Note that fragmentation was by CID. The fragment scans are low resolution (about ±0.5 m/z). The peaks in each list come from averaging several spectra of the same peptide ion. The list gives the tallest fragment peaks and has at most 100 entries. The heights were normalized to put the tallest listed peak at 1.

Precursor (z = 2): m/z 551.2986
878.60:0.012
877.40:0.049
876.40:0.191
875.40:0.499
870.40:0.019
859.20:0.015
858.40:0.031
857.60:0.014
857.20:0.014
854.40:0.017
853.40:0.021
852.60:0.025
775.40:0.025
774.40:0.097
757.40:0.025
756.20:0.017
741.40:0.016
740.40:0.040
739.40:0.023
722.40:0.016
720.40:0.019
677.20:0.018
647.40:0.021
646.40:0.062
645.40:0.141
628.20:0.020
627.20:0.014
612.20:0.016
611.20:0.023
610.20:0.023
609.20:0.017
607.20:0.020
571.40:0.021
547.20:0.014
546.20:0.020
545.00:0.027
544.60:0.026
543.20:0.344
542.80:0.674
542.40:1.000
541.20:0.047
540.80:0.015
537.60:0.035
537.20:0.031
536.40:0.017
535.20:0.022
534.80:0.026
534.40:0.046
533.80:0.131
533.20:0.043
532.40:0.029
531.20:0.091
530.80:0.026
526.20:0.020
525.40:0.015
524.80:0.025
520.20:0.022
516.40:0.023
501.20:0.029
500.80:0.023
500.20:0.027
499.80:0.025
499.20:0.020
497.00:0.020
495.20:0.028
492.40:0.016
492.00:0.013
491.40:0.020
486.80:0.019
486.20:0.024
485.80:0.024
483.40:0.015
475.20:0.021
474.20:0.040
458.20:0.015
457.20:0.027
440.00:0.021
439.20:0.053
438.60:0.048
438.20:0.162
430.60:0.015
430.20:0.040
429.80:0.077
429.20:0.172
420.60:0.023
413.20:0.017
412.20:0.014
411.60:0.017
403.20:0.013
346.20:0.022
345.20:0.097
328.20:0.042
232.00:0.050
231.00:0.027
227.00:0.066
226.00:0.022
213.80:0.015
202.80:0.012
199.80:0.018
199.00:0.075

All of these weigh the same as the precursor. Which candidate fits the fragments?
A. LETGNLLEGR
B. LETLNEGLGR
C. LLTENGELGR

Choose C, LLTENGELGR.

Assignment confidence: very high, 99%
Marked peaks: 232.00: y2 | 345.20: y3 | 429.20: a4 | 438.20: y8 2+ | 474.20: y4 | 531.20: y5 | 542.40: parent-H2O 2+ | 571.40: b5 | 610.20: b6-H2O | 611.20: b6-NH3 | 645.40: y6 | 646.40: y6 M+1 | 739.40: b7-H2O | 740.40: b7-NH3 | 741.40: b7-NH3 M+1 | 774.40: y7 | 775.40: y7 M+1 | 858.40: y8-NH3 | 875.40: y8 | 876.40: y8 M+1